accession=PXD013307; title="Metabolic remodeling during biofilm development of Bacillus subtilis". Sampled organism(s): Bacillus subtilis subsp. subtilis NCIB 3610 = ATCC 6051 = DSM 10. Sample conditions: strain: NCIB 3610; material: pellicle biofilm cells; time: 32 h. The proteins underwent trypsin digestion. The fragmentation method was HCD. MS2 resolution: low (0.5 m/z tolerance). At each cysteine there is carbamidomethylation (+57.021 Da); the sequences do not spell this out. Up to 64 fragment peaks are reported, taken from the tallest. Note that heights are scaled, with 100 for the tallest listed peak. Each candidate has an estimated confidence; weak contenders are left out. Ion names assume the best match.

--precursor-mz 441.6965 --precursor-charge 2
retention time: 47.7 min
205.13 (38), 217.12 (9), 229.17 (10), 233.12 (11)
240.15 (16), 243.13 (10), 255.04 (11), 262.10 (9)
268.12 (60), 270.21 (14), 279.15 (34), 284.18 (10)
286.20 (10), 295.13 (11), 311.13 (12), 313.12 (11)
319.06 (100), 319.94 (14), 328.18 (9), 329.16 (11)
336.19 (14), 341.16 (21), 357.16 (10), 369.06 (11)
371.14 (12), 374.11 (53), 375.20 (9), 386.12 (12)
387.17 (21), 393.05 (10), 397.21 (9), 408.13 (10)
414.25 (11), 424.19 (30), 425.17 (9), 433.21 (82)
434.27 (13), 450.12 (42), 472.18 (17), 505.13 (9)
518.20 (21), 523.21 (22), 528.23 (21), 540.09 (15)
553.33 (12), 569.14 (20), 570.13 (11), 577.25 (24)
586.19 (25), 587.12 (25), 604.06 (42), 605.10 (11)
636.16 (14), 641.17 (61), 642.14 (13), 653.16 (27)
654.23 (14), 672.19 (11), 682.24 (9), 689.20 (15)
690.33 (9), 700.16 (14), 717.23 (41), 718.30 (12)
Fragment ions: 205.13 is b2, 279.15 is y2, 319.06 is b3, 336.19 is y3, 433.21 is y4, 434.27 is y4 13C, 450.12 is b4, 586.19 is b6-H2O, 604.06 is b6, 605.10 is b6 13C, 717.23 is b7, 718.30 is b7 13C
Putative peptide: GM(ox)NMPGLF 75%; GMNM(ox)PGLF 25%
Neutral mass: 881.378 Da